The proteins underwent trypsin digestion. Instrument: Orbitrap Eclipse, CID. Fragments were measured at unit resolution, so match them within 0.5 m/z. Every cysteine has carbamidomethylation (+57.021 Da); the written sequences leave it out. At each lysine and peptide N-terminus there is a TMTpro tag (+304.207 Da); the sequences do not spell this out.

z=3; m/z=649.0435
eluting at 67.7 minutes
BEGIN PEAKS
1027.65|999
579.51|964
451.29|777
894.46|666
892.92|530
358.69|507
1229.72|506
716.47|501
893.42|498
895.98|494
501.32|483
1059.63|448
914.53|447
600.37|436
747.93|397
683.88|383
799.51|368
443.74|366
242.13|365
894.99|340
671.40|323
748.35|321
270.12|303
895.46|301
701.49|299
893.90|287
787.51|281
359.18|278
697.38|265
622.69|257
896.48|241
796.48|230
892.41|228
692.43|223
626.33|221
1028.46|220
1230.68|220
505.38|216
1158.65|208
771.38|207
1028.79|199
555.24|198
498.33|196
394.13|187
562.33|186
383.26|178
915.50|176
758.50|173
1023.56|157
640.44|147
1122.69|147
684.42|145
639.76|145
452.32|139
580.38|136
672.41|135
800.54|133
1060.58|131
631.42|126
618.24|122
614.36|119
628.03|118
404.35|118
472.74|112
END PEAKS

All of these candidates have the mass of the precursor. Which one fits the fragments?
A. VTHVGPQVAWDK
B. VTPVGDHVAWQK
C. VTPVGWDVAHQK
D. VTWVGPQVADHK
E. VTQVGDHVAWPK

C, sequence VTPVGWDVAHQK.

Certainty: 99%
Fragment assignments: {"404.35": "b1", "451.29": "y1", "452.32": "y1 M+1", "472.74": "b6 2+", "501.32": "y6 2+", "505.38": "b2", "579.51": "y2", "580.38": "y2 M+1", "683.88": "b10 2+", "701.49": "b4", "716.47": "y3", "747.93": "b11 2+", "758.50": "b5", "771.38": "y11 2+", "787.51": "y4", "1059.63": "b7", "1060.58": "b7 M+1", "1158.65": "b8", "1229.72": "b9", "1230.68": "b9 M+1"}